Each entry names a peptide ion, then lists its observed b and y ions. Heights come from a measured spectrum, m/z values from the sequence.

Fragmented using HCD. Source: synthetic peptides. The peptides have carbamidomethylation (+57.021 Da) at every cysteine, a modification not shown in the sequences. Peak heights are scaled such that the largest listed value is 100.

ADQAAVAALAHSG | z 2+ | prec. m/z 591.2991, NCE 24
163.071 3 y2
187.071 10 b2
300.130 22 y3
315.130 49 b3
371.167 22 y4
386.167 47 b4
457.204 49 b5
484.251 26 y5
498.267 22 y11^2
510.267 4 b11^2
553.783 2 b12^2
555.289 44 y6
555.781 2 y12^2
556.273 42 b6
626.326 100 y7
627.310 33 b7
698.347 11 b8
725.394 68 y8
796.431 61 y9
811.431 6 b9
867.468 32 y10
882.468 3 b10
995.527 3 y11
1019.527 2 b11

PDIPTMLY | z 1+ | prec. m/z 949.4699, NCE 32
213.087 84 b2
295.165 20 y2
326.171 69 b3
423.224 8 b4
426.206 15 y3
524.271 22 b5
624.306 100 y5
655.312 58 b6
737.390 13 y6
768.396 17 b7

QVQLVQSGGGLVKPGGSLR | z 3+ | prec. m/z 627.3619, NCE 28
175.119 5 y1
228.134 28 b2
293.669 5 y6^2
356.193 11 b3
357.716 5 y7^2
469.277 9 b4
520.814 3 y11^2
549.325 23 y12^2
586.331 55 y6
592.841 45 y13^2
647.878 14 b13^2
656.870 100 y14^2
706.404 92 y15^2
714.426 18 y7
762.946 58 y16^2
813.494 6 y8
826.976 71 y17^2
954.500 3 b10
1097.643 3 y12
1184.675 6 y13

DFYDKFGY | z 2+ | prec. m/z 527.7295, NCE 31
182.081 29 y1
239.103 11 y2
263.103 45 b2
386.171 9 y3
396.682 8 y6^2
426.166 2 b3
470.216 3 y7^2
514.266 26 y4
629.293 62 y5
792.356 100 y6
816.356 2 b6
873.378 3 b7